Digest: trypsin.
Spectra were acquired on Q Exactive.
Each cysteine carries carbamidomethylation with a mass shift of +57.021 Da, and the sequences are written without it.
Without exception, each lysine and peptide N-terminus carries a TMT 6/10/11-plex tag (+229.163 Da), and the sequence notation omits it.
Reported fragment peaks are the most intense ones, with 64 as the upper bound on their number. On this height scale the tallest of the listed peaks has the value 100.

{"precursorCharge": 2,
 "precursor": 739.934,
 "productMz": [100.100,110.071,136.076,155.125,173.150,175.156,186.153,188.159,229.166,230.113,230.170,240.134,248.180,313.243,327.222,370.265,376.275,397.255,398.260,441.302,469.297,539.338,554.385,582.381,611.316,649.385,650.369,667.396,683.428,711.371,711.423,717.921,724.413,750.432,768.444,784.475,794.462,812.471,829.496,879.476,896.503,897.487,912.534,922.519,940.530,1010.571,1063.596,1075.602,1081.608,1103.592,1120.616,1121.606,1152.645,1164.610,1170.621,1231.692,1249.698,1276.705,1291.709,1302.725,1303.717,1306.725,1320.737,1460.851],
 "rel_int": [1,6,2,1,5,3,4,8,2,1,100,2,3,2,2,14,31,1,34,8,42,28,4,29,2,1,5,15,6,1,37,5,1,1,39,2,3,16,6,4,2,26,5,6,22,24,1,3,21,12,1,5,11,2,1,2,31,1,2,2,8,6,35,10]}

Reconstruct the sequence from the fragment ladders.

The precursor m/z of 739.934 at charge 2+ translates to a neutral mass of 1477.853 Da.

Take water plus a proton (19.018) as the start and read the y series from the C-terminus:
y1 376.275: +357.257 = K(+229.16)
y2 539.338: +163.063 = Y
y3 667.396: +128.058 = Q
y4 768.444: +101.048 = T
y5 897.487: +129.043 = E
y6 1010.571: +113.084 = L/I
y7 1081.608: +71.037 = A
y8 1152.645: +71.037 = A
What remains between the final y ion and the whole peptide (MH+)? 326.22 = P with the terminal +229.16

In the b series, reading runs from the N-terminus and begins at a proton (1.007):
b1 327.222: +326.215 = P with the terminal +229.16
b2 398.260: +71.038 = A
b3 469.297: +71.037 = A
b4 582.381: +113.084 = L/I
b5 711.423: +129.042 = E
b6 812.471: +101.048 = T
b7 940.530: +128.059 = Q
b8 1103.592: +163.062 = Y
From the final b ion to the full peptide (MH+, water subtracted): 357.26 = K(+229.16)

Spectrum assigned to PAALETQYK (calc. 1477.855 Da). The masses do not tell L from I, so that choice is not read from the ladders.

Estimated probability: 99%
Fragment assignments:
imm. Y 136.076
internal TQ 230.113
cleaved tag 230.170
b1 327.222
a2 370.265
y1 376.275
b2 398.260
a3 441.302
b3 469.297
y2 539.338
a4 554.385
b4 582.381
y3-H2O 649.385
y3-NH3 650.369
y3 667.396
a5 683.428
b5 711.423
y4-H2O 750.432
y4 768.444
a6 784.475
b6-H2O 794.462
b6 812.471
y5-H2O 879.476
y5 897.487
a7 912.534
b7-H2O 922.519
b7 940.530
y6 1010.571
y7-H2O 1063.596
a8 1075.602
y7 1081.608
b8 1103.592
y8 1152.645